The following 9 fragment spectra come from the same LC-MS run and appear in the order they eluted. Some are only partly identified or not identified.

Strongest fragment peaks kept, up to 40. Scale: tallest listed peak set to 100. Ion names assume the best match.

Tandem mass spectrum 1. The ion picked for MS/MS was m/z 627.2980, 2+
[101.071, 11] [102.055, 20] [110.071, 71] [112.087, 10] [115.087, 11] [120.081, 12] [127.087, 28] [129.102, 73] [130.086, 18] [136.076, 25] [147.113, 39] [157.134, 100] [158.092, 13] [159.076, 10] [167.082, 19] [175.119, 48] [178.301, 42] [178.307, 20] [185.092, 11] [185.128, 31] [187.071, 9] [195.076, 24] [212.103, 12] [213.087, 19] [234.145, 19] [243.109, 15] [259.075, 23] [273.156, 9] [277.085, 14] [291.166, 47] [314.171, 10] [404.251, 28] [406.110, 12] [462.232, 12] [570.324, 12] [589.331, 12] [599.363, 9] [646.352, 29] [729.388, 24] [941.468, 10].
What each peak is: 147.11 (y(1)+ +K); 234.15 (y(2)+ +S); 291.17 (y(3)+ +G); 404.25 (y(4)+ +L); 589.33 (y(6)+ +GQ); 646.35 (y(7)+ +G); 185.13 (b(2)+ +AI); 314.17 (b(3)+ +E); 129.10 (y(1)-H2O+); 130.09 (y(1)-NH3+); 273.16 (y(3)-H2O+); 729.39 (y(8)-CH4SO+); 157.13 (a(2)+); 243.11 (internal GGQ); 101.07 (imm. Q); 102.06 (imm. E)
Leading candidate: AIEM(+15.99)M(+15.99)GGQLGSK
Match confidence: 0.99
Lower-ranked matches: nothing close
Molecular formula: C50H88N14O19S2; Precursor mass error: +1.8 ppm; Explained intensity: 50%; Backbone bonds with an ion: 8 of 11; Protein match: fumarate hydratase (O3P69_000423, A0AAW0UY81)

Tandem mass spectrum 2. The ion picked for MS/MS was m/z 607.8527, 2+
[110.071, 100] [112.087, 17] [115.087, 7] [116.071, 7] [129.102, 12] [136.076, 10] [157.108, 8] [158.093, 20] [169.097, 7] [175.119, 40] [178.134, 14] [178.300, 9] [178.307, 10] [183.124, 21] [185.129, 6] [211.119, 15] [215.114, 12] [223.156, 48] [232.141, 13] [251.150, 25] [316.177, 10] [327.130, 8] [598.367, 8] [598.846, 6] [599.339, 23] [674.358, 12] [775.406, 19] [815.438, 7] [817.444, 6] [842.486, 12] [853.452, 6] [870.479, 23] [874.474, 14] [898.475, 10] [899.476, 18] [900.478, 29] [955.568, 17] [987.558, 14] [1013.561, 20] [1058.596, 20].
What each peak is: 175.12 (y(1)+ +R); 232.14 (y(2)+ +G); 1058.60 (y(11)+); 157.11 (y(1)-H2O+); 158.09 (y(1)-NH3+); 215.11 (y(2)-NH3+); 598.85 (prec-H2O++); 599.34 (prec-NH3++); 112.09 (imm. R-NH3)
Leading candidate: RLVQATSVAGGR
Match confidence: 0.90
Lower-ranked matches: nothing close
Molecular formula: C50H91N19O16; Precursor mass error: +1.4 ppm; Explained intensity: 23%; Backbone bonds with an ion: 3 of 11; Protein match: WD repeat-containing protein 91 (O3P69_000349, A0AAW0UWD8)

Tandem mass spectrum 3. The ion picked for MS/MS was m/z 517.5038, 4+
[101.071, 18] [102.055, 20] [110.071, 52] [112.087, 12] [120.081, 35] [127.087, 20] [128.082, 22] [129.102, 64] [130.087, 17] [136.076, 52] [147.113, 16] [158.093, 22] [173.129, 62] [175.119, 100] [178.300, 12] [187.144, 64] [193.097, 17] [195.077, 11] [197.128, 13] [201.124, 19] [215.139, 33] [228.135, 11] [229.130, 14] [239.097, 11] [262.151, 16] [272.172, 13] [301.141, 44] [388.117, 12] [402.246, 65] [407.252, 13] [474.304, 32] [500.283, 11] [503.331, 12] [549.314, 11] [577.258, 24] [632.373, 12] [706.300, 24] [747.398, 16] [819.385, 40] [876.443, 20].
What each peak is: 147.11 (y(1)+ +K); 503.33 (y(4)+ +SLR); 632.37 (y(5)+ +E); 747.40 (y(6)+ +D); 876.44 (y(7)+ +E); 201.12 (b(2)+ +SL); 129.10 (y(1)-H2O+); 130.09 (y(1)-NH3+); 173.13 (a(2)+); 101.07 (imm. Q); 102.06 (imm. E); 112.09 (imm. R-NH3)
Leading candidate: SLQEM(+15.99)IETDKEDESLRK
Match confidence: 0.90
Lower-ranked matches: nothing close
Molecular formula: C84H143N23O35S; Precursor mass error: +1.1 ppm; Explained intensity: 27%; Backbone bonds with an ion: 6 of 16; Protein match: Rho GDP-dissociation inhibitor 3 (O3P69_002348, A0AAW0V6U8)

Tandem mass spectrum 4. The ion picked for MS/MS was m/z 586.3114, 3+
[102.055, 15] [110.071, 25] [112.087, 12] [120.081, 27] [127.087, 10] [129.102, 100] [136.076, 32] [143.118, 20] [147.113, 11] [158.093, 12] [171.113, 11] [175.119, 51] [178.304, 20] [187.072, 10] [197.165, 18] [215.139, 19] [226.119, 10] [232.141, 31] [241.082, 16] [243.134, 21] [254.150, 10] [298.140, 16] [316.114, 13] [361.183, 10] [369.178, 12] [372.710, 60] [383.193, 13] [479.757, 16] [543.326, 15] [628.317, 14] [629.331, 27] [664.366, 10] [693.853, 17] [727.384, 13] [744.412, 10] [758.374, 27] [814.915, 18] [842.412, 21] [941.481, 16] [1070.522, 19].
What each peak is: 175.12 (y(1)+ +R); 232.14 (y(2)+ +G); 361.18 (y(3)+ +E); 744.41 (y(6)+ +VQR); 372.71 (y(6)++); 479.76 (y(8)++ +VD); 629.33 (y(11)++ +GIE); 693.85 (y(12)++ +E); 758.37 (y(13)++ +E); 814.92 (y(14)++ +L); 158.09 (y(1)-NH3+); 628.32 (y(5)-NH3+); 727.38 (y(6)-NH3+); 842.41 (y(7)-NH3+); 941.48 (y(8)-NH3+); 1070.52 (y(9)-NH3+); 143.12 (internal GI-CO); 171.11 (internal GI); 187.07 (internal EG); 215.14 (internal LE-CO); 243.13 (internal LE); 316.11 (internal EEG); 102.06 (imm. E); 112.09 (imm. R-NH3)
Leading candidate: KLEEGIEVDVQREGR
Match confidence: 0.99
Lower-ranked matches: nothing close
Molecular formula: C73H125N23O27; Precursor mass error: +0.5 ppm; Explained intensity: 58%; Backbone bonds with an ion: 9 of 14

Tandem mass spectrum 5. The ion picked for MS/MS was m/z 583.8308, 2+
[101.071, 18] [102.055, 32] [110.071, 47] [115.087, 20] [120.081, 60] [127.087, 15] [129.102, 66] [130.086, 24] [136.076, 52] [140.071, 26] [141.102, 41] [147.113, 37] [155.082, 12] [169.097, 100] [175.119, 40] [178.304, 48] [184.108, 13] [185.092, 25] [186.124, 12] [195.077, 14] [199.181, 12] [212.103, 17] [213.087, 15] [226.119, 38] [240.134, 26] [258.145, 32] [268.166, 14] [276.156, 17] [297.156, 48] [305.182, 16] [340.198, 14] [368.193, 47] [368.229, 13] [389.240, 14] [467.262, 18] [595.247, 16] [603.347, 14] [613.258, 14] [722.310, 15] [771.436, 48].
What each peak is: 147.11 (y(1)+ +K); 305.18 (y(3)+ +SA); 603.35 (y(7)+); 771.44 (y(9)+ +PA); 226.12 (b(3)+ +GAP); 297.16 (b(4)+ +A); 129.10 (y(1)-H2O+); 130.09 (y(1)-NH3+); 101.07 (a(2)+); 240.13 (internal APA); 258.15 (internal AVS); 268.17 (internal PAV); 368.19 (internal PAAGA); 467.26 (internal PAAGAV)
Leading candidate: GAPAVPAAGAVSAK
Match confidence: 0.90
Lower-ranked matches: nothing close
Molecular formula: C51H87N15O16; Precursor mass error: +1.3 ppm; Explained intensity: 39%; Backbone bonds with an ion: 6 of 13; Protein match: RRM domain-containing protein (O3P69_000391, A0AAW0USV2)

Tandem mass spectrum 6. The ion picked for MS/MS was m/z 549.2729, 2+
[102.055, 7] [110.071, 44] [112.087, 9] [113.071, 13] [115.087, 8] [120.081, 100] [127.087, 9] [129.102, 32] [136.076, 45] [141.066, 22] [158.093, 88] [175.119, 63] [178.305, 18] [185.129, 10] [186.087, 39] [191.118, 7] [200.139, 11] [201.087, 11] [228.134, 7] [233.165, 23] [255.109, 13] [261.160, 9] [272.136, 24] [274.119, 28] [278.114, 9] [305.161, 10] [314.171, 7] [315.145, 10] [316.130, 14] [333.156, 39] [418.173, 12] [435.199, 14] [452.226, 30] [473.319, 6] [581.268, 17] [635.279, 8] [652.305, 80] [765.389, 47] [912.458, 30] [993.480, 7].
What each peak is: 175.12 (y(1)+ +R); 452.23 (y(3)+ +YN); 581.27 (y(4)+ +E); 652.31 (y(5)+ +A); 765.39 (y(6)+ +I); 912.46 (y(7)+ +F); 186.09 (b(2)+ +NA); 333.16 (b(3)+ +F); 272.14 (y(2)-NH3+); 435.20 (y(3)-NH3+); 635.28 (y(5)-NH3+); 315.15 (b(3)-H2O+); 316.13 (b(3)-NH3+); 158.09 (a(2)+); 305.16 (a(3)+); 185.13 (internal IA); 201.09 (internal AE); 233.17 (internal FI-CO); 261.16 (internal FI); 278.11 (internal YN); 314.17 (internal IAE); 102.06 (imm. E); 112.09 (imm. R-NH3); 120.08 (imm. F); 136.08 (imm. Y)
Leading candidate: NAFIAEYNR
Match confidence: 0.99
Lower-ranked matches: nothing close
Molecular formula: C49H72N14O15; Precursor mass error: +1.0 ppm; Explained intensity: 76%; Backbone bonds with an ion: 6 of 8; Protein match: Uncharacterized protein (O3P69_013675, A0AAW0SPC9)

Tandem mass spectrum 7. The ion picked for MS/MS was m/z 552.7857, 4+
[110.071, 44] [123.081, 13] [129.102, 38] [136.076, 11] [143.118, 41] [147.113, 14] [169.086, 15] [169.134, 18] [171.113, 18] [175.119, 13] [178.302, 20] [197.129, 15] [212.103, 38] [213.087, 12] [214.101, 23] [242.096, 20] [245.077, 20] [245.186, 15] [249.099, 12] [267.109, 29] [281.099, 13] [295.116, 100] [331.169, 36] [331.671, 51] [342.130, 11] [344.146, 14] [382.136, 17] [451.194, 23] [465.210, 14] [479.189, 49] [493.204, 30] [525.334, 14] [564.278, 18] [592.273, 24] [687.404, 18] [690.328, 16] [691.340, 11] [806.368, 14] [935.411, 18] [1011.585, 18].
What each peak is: 147.11 (y(1)+ +K); 197.13 (b(2)+ +VP); 691.34 (b(6)+); 129.10 (y(1)-H2O+); 687.40 (y(6)-CH4SO+); 1011.59 (y(9)-CH4SO+); 169.13 (a(2)+); 110.07 (imm. H)
Leading candidate: VPDEHIVDEVPNIKETM(+15.99)VK
Match confidence: 0.60
Lower-ranked matches: nothing close

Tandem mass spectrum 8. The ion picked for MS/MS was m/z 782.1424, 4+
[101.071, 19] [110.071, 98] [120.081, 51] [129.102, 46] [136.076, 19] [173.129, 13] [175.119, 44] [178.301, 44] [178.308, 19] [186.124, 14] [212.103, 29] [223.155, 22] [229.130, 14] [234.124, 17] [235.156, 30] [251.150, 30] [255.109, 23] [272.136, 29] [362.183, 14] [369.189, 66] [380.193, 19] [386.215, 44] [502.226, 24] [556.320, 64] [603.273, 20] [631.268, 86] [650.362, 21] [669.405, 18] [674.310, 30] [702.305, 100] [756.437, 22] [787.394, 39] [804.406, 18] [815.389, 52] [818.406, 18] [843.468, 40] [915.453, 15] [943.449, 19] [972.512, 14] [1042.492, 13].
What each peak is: 175.12 (y(1)+ +R); 386.22 (y(3)+ +PN); 556.32 (y(5)+ +GL); 669.41 (y(6)+ +L); 756.44 (y(7)+ +S); 843.47 (y(8)+ +S); 972.51 (y(9)+ +E); 272.14 (b(2)+ +DR); 502.23 (b(4)+ +TE); 631.27 (b(5)+ +E); 702.31 (b(6)+ +A); 815.39 (b(7)+ +I); 943.45 (b(8)+ +Q); 818.41 (b(14)++); 369.19 (y(3)-NH3+); 255.11 (b(2)-NH3+); 603.27 (a(5)+); 674.31 (a(6)+); 787.39 (a(7)+); 915.45 (a(8)+); 186.12 (internal GK); 212.10 (internal PN); 223.16 (internal LH-CO); 251.15 (internal LH); 362.18 (internal ELH-H2O); 380.19 (internal ELH); 101.07 (imm. Q); 110.07 (imm. H); 120.08 (imm. F)
Leading candidate: DRTEEAIQQGKELHIEEFESSLGLPNR
Match confidence: 0.99
Lower-ranked matches: nothing close
Molecular formula: C133H213N39O48; Precursor mass error: -0.6 ppm; Explained intensity: 81%; Backbone bonds with an ion: 14 of 26; Protein match: Tyrosinase copper-binding domain-containing protein (O3P69_015327, A0AAW0T6A2)

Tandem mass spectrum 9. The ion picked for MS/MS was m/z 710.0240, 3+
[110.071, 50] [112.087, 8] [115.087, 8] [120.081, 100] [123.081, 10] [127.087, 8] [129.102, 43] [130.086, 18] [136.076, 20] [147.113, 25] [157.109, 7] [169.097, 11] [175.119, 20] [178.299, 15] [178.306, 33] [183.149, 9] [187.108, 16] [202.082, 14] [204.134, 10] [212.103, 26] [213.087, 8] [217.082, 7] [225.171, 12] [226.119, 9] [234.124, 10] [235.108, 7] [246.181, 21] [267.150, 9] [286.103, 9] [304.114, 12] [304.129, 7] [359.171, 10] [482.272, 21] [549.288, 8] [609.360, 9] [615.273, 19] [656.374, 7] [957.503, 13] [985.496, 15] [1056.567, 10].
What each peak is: 147.11 (y(1)+ +K); 246.18 (y(2)+ +V); 549.29 (y(5)+ +STD); 615.27 (b(5)+); 985.50 (b(9)+); 129.10 (y(1)-H2O+); 130.09 (y(1)-NH3+); 187.11 (a(2)+); 957.50 (a(9)+); 286.10 (internal STD-H2O); 304.11 (internal STD); 112.09 (imm. R-NH3); 120.08 (imm. F)
Leading candidate: VDDERIISGVSNFFSTDVK
Match confidence: 0.90
Lower-ranked matches: nothing close
Molecular formula: C93H146N24O33; Precursor mass error: +0.8 ppm; Explained intensity: 45%; Backbone bonds with an ion: 5 of 18; Protein match: Hemocyanin subunit 1 (A0A0U1ZVT9)

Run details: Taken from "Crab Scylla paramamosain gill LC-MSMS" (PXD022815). The sample under study is from Scylla paramamosain. Label-free proteomics of mud crab gills to study responses to low (5 ppt) and high (33 ppt) salinity compared with 25 ppt control, after 6 hours and 10 days of exposure. Three individuals per group were sampled. Proteins were proteolysed with trypsin. Instrument: Orbitrap Fusion Lumos, HCD.